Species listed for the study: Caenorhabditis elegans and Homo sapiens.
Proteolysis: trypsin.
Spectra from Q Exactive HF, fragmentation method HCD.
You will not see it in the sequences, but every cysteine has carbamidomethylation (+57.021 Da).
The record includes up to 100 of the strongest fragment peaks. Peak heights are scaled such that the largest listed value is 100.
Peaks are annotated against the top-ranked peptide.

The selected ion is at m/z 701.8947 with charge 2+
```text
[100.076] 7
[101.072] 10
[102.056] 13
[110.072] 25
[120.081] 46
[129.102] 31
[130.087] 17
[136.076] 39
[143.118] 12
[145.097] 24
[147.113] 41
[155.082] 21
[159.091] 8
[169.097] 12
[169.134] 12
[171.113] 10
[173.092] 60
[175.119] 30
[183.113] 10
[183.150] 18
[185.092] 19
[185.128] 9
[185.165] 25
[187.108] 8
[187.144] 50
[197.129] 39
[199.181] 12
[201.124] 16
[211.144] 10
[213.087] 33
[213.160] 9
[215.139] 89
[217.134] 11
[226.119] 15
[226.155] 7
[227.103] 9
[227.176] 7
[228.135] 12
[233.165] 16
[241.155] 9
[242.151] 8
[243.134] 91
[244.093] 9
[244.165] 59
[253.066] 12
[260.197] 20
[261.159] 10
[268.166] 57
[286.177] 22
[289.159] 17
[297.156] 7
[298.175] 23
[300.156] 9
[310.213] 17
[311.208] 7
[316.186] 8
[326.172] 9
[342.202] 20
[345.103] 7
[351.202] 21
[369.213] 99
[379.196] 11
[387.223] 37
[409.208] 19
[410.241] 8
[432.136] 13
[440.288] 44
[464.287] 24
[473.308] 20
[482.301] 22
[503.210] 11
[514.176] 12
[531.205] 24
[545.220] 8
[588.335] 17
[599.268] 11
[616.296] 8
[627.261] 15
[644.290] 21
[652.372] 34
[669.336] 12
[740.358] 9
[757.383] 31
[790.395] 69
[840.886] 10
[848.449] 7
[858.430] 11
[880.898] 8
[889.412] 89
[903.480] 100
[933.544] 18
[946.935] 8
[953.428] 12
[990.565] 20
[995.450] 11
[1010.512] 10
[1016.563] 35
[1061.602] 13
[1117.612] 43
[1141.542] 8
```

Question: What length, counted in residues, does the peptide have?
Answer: A total of 13 residues.

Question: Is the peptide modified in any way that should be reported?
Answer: The answer is no.

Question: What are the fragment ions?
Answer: 147.113 [y1], 260.197 [y2], 473.308 [y4], 588.335 [y5], 790.395 [y7], 903.480 [y8], 1016.563 [y9], 1117.612 [y10], 173.092 [b2], 286.177 [b3], 387.223 [b4], 129.102 [y1-H2O], 130.087 [y1-NH3], 155.082 [b2-H2O], 268.166 [b3-H2O], 369.213 [b4-H2O], 482.301 [b5-H2O], 145.097 [a2], 298.175 [internal-TIT-H2O], 316.186 [internal-TIT], 345.103 [internal-DDN], 432.136 [internal-SDDN]

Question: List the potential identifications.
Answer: ATITIISDDNVLK
Assignment confidence: 99%

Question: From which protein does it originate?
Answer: Calx-beta domain-containing protein (ncx-3, G5ECW0, Caenorhabditis elegans), residues 574 to 586.

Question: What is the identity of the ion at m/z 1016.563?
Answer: m/z 1016.563: y9, the last 9 residues (IISDDNVLK), charge 1+.

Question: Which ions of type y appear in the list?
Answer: y1, y2, y4, y5, y7, y8, y9 and y10.